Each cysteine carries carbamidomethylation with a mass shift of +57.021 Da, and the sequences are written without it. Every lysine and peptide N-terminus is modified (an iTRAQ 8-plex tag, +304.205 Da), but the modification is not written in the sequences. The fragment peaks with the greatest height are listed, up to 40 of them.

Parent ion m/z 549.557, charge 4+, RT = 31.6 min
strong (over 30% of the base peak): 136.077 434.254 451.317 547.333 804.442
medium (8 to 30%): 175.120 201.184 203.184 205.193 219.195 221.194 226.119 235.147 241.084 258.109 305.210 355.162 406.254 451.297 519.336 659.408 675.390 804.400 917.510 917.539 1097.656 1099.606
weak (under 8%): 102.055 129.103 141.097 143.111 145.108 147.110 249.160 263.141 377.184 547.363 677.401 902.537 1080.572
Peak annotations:
y1	451.317
y3	677.401
y5	902.537
b1	434.254
b2	547.333
b3	675.390
b4	804.442
b5	917.510
b6	1080.572
y3-H2O	659.408
a1	406.254
a2	519.336
immonium E	102.055
immonium Y	136.077
whole tag	305.210
Putative peptide: EIQELYVNPQEPK
Estimated confidence: 99%
Other contenders: none
Monoisotopic mass: 2194.2095 Da; Share of listed intensity explained: 59%; Taxon: Felis catus; Order taken from the database: V7-N8, P9-Q10, E11-P12

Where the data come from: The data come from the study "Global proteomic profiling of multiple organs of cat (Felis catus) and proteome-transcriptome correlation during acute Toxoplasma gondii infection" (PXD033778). The material is from Felis catus. Sample conditions: time: 7 days post-infection. Digest: trypsin. For these measurements the instrument was TripleTOF 5600.